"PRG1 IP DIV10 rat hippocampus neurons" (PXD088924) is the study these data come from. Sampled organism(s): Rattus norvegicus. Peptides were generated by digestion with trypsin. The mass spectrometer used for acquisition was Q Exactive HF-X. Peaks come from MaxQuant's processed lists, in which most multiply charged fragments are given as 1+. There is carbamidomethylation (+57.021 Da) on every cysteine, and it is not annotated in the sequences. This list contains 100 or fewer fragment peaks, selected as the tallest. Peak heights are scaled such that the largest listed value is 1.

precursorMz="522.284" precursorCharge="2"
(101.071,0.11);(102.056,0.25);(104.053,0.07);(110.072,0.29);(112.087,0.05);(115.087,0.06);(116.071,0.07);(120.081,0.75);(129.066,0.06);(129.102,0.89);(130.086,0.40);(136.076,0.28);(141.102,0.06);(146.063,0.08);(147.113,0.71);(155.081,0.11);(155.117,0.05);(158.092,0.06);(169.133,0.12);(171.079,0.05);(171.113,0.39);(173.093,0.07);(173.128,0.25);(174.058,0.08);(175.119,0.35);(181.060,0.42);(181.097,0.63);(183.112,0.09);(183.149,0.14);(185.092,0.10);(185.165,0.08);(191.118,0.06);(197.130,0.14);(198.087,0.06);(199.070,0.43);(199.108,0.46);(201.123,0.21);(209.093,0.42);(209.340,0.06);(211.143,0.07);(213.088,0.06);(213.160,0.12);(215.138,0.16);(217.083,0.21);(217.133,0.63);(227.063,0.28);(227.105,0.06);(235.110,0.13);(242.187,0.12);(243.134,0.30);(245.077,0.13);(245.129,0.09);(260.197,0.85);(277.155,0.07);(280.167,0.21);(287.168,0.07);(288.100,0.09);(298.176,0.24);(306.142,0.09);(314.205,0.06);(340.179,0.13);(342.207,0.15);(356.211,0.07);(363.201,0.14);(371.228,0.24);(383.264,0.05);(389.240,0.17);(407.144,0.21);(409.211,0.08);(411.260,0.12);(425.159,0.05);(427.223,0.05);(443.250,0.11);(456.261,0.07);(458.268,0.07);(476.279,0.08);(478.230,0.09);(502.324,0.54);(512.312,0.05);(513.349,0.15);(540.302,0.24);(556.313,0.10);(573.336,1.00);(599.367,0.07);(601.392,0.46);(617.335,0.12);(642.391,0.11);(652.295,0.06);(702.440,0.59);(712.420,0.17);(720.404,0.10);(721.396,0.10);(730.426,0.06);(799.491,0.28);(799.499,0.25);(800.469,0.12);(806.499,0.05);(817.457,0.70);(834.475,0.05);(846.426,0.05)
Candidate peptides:
- EPSEIVELK, probability 98%
Modifications: none; Formula: C46H78N10O17; Calculated monoisotopic mass: 1042.5546 Da; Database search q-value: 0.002; Protein match: OCA2 melanosomal transmembrane protein (Oca2, A0A8I6B3Q4); Location: 596-604; Precursor neutral mass: 1042.553 Da
Ion assignments: 102.056 is a1, 129.102 is y1-H2O, 130.086 is y1-NH3, 147.113 is y1, 199.108 is a2, 209.093 is b2-H2O, 227.105 is b2, 242.187 is y2-H2O, 260.197 is y2, 371.228 is y3-H2O, 389.240 is y3, 601.392 is y5, 712.420 is y6-H2O, 730.426 is y6, 817.457 is y7